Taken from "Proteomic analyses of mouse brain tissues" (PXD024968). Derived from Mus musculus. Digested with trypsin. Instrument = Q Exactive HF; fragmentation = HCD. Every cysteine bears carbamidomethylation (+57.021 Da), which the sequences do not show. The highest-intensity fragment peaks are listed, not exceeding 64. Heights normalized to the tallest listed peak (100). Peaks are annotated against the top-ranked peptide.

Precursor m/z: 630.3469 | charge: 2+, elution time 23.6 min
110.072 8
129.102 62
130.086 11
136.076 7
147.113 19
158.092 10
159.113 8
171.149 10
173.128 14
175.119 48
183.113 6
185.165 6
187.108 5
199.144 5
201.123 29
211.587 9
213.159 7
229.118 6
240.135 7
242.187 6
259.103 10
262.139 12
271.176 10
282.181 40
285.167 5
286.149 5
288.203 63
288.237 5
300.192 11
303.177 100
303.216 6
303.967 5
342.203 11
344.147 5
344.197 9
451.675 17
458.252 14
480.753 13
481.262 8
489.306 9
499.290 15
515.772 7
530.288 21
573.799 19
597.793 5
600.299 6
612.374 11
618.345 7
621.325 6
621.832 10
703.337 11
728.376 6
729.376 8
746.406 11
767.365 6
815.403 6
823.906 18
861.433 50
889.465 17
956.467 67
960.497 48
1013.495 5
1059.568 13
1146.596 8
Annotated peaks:
- 129.102: y1-H2O
- 861.433: y7
- 960.497: y8
- 282.181: b3-H2O
- 201.123: b2
- 530.288: y9++
- 147.113: y1
- 573.799: y10++
- 173.128: a2
- 1059.568: y9
- 480.753: y8++
- 262.139: y2
- 130.086: y1-NH3
- 746.406: y6
- 300.192: b3
- 621.832: precursor-NH3++
- 489.306: y4
- 1146.596: y10
- 729.376: y6-NH3
- 618.345: y5
- 183.113: b2-H2O
Shortlist:
1) LSVVDQEKVDK (99%)
Chemical formula: C54H94N14O20
Theoretical neutral mass: 1258.6769 Da
Explained intensity: 41%
Bonds covered: 9 of 10
From protein: Beta-enolase (Eno3, P21550)
Protein positions: 82-92
Taxon: Mus musculus
Observed mass: 1258.679 Da